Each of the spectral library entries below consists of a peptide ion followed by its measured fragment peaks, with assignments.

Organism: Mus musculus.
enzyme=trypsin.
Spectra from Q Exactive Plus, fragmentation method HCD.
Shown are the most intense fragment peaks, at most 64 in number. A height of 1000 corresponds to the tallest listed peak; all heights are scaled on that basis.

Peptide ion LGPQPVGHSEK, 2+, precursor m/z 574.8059
83.711; 55
84.045; 130 E-18 immonium
84.081; 186 K-17 immonium
86.097; 475 L/I immonium
101.071; 401 Q immonium
102.055; 78 E immonium
110.072; 65 H immonium
115.087; 211
129.102; 227 y1-18
130.086; 94 y1-17
143.118; 85 a2
143.583; 60
147.113; 181 y1
155.081; 78
169.133; 83
171.112; 81 b2
173.128; 73
175.119; 113
185.127; 116
198.123; 83
201.123; 130
204.134; 63
217.137; 79
226.118; 459
251.102; 93
264.134; 54
270.146; 109
283.139; 100 int(GPQ)
285.191; 94
312.177; 175
314.183; 87
315.167; 53
316.203; 62
317.206; 63
332.192; 90
341.219; 66
361.209; 125
362.212; 150
379.233; 225
381.178; 54
391.210; 58 int(PVGH)
396.224; 59 b4
408.232; 187
414.262; 69
432.714; 91 y8-17^2
459.261; 80
472.234; 86
476.286; 75
477.288; 213
489.753; 113 y9^2
511.310; 107
517.791; 182
518.267; 109 y10^2
520.232; 78
556.318; 411
557.266; 90 y5
735.381; 121 y7-18
747.365; 69
753.387; 1000 y7
760.348; 144
761.350; 250
786.412; 72
864.423; 115 y8-17
903.400; 55
Certainty: 99%